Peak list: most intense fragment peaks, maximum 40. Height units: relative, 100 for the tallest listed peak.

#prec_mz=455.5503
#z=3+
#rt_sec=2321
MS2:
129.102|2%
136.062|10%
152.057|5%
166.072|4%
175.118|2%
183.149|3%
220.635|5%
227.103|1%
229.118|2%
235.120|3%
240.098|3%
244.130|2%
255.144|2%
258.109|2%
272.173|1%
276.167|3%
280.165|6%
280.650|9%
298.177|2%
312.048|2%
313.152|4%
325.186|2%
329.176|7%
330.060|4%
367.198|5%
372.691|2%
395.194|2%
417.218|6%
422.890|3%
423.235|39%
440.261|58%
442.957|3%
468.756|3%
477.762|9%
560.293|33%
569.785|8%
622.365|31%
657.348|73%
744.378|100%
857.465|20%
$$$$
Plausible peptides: {"KDS[Phospho]PISPHFTR": 0.99}
PTMs: phosphorylation on S3
Chemical formula: C57H90N17O20P
Calculated mass: 1363.6286 Da
Precursor error: +0.4 ppm
Share of listed intensity explained: 68%
Bond coverage: 9 of 10
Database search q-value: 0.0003
Species: Mus musculus
Precursor neutral mass: 1363.629 Da
Stretches of unproven order: K1-D2
Identified fragments: 175.118 -> y1+; 276.167 -> y2+; 423.235 -> y3+; 560.293 -> y4+; 280.650 -> y4++; 657.348 -> y5+; 329.176 -> y5++; 744.378 -> y6+; 372.691 -> y6++; 857.465 -> y7+; 477.762 -> y8++; 244.130 -> b2+; 468.756 -> y8-H2O++; 569.785 -> y10-H3PO4++; 227.103 -> b2-NH3+; 313.152 -> b3-H3PO4+; 422.890 -> prec-H3PO4+++; 235.120 -> internal-PH; 280.165 -> internal-PIS-H2O; 298.177 -> internal-PIS

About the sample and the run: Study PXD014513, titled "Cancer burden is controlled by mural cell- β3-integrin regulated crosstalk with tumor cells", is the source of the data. The sample material stems from Mus musculus. Conditions of this sample: extract: TiO2 phosphopeptide enrichment. Peptides were produced with trypsin as the protease. Mass spectrometer used: Q Exactive Plus.